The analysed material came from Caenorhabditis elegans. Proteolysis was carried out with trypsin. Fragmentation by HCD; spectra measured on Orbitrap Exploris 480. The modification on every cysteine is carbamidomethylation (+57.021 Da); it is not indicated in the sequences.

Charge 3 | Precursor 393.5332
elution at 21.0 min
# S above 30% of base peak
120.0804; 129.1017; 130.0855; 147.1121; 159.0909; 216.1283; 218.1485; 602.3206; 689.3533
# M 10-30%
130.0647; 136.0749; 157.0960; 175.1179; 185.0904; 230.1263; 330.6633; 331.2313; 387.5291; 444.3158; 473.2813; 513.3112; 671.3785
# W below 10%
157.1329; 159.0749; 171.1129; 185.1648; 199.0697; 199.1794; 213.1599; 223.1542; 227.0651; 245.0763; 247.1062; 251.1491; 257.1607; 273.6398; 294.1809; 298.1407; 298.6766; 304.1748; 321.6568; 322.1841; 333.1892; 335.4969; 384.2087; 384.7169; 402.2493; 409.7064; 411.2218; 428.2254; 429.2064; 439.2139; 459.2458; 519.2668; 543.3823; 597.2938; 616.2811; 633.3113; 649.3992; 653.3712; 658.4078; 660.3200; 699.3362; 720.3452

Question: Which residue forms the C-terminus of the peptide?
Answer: K = lysine.

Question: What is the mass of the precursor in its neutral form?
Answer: Taking the proton mass 1.00728 off the m/z and then multiplying by 3 gives 1177.578 Da.

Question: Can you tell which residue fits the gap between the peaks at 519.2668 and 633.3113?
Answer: The interval measures 114.0445 and matches asparagine (N), residue mass 114.0429.

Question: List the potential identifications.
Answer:
- HLAHSNWWK [very strong]

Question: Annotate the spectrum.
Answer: [(147.1121, "y1"), (129.1017, "y1-H2O"), (159.0909, "imm W"), (130.0855, "y1-NH3"), (230.1263, "b4++"), (330.6633, "b6++"), (387.5291, "precursor-H2O+++"), (251.1491, "b2"), (304.1748, "b3-H2O"), (322.1841, "b3"), (720.3452, "y5"), (333.1892, "y2"), (321.6568, "b6-H2O++"), (660.3200, "b6"), (223.1542, "a2"), (459.2458, "b4"), (519.2668, "y3"), (633.3113, "y4"), (616.2811, "y4-NH3"), (429.2064, "y6++"), (273.6398, "b5++")]

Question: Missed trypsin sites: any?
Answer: No, none.